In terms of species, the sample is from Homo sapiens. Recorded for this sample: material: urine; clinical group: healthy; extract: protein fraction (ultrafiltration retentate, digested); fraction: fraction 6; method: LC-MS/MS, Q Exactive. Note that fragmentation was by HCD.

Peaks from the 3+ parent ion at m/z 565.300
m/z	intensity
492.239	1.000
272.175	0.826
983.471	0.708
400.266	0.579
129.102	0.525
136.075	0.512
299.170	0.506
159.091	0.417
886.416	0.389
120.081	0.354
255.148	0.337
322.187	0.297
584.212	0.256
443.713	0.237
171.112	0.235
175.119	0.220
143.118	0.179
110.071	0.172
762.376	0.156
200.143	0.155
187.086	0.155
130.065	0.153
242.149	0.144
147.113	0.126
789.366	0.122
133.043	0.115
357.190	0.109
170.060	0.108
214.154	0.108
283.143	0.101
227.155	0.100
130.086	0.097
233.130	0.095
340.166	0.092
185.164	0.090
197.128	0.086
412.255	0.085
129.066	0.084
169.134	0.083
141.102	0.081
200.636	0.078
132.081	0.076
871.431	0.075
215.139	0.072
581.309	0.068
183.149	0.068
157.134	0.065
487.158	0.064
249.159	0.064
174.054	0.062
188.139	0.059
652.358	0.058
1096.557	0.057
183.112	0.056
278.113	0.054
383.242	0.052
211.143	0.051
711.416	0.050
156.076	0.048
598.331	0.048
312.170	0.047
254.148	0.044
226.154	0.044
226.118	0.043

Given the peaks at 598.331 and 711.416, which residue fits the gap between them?
That is a gap of 113.085, so it matches leucine or isoleucine (L/I) (residue mass 113.084).

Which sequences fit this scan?
WIGLQLPPGC(cam)GDPKR - near certain, 99%

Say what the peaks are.
Imm-C(cam): 133.043
int IG-CO: 143.118
Imm-W: 159.091
int IG: 171.112
y1: 175.119
int LP-CO: 183.149
y3++: 200.636
int LP: 211.143
int LQ-CO: 214.154
int PK: 226.154
int LQ: 242.149
a2: 272.175
int GLQ: 299.170
b3: 357.190
y3-NH3: 383.242
y3: 400.266
int IGLQ: 412.255
y8++: 443.713
int PGC(cam)GD: 487.158
y9++: 492.239
b5-NH3: 581.309
int PPGC(cam)GD: 584.212
b5: 598.331
b6: 711.416
y7: 789.366
y8: 886.416
y9: 983.471
y10: 1096.557